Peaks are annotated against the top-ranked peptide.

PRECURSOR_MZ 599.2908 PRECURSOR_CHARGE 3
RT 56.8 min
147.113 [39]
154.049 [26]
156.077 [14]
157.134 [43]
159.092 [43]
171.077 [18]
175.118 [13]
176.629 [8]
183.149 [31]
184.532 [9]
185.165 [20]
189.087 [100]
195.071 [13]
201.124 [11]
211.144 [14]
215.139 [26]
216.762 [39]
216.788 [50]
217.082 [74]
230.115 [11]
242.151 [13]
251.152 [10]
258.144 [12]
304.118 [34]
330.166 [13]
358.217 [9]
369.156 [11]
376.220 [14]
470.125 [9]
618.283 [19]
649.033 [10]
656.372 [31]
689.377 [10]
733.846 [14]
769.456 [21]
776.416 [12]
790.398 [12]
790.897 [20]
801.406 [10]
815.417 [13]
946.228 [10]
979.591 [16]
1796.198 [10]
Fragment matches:
* 147.113 = y1 +K
* 376.220 = y3 +TQ
* 733.846 = y12++
* 790.398 = y13++ +L
* 217.082 = b2 +SE
* 330.166 = b3 +L
* 258.144 = y2-NH3
* 189.087 = a2
* 790.897 = y13++ 13C
Plausible peptides:
1. SELEMVREDLSMTQK (confidence 90%)
Molecular formula: C73H126N20O28S2
Precursor mass error: +0.8 ppm
Explained intensity: 32%
Bonds covered: 4 of 14
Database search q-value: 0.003
Precursor neutral mass: 1794.851 Da

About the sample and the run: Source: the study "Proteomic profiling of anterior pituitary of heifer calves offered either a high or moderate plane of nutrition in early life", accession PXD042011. Sample species: Bos taurus. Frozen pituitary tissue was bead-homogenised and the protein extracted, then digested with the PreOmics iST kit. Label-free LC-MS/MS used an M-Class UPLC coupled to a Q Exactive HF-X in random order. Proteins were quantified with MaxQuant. Experimental condition: material: anterior pituitary; time: 21 weeks of age. Proteins were proteolysed with trypsin. The technique used to fragment the peptides was HCD.